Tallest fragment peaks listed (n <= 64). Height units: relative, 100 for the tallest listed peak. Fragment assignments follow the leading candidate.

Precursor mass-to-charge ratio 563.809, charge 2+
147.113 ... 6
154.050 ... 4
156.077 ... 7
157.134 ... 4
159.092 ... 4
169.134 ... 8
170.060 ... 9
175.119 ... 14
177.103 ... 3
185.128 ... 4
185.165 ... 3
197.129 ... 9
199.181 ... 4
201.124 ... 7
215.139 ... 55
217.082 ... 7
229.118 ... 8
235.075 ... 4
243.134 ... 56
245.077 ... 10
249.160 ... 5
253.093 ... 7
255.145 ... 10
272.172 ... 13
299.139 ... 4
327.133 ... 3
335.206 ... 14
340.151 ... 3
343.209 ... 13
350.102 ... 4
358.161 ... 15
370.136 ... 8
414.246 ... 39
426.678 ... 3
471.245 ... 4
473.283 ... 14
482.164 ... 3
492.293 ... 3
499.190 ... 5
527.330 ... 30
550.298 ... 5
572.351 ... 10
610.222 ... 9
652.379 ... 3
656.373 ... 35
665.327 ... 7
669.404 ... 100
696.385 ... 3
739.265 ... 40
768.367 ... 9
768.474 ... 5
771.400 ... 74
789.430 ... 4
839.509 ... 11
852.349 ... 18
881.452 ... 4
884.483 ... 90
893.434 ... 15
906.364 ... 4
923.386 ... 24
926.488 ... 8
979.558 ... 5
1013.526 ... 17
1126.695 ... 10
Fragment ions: 175.119 -> y1; 272.172 -> y2; 343.209 -> y3; 414.246 -> y4; 527.330 -> y5; 656.373 -> y6; 771.400 -> y7; 884.483 -> y8; 1013.526 -> y9; 243.134 -> b2; 471.245 -> b4; 255.145 -> y2-NH3; 215.139 -> a2; 157.134 -> int. IA-CO; 185.128 -> int. IA; 201.124 -> int. ID-CO; 217.082 -> int. DE-CO; 229.118 -> int. ID; 245.077 -> int. DE; 340.151 -> int. EID-H2O; 358.161 -> int. EID
ID: LEIDEIAAPR
ID confidence: 99%
Mods: none; Bonds covered: 9 of 9; Protein match: N(6)-adenosine-methyltransferase non-catalytic subunit METTL14 (Mettl14, Q3UIK4); Residues: 219-228; Neutral mass: 1125.603 Da

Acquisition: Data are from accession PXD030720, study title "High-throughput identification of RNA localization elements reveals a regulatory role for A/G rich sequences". Taxonomy: Mus musculus. Experimental condition: material: RNA pull-down eluate from differentiated neuronal cell lysate; extract: desthiobiotinylated RNA affinity purification. The enzyme used for digestion was trypsin. Data acquired on Q Exactive HF. The peak lists were processed by MaxQuant, which moves fragments of known charge to their 1+ m/z.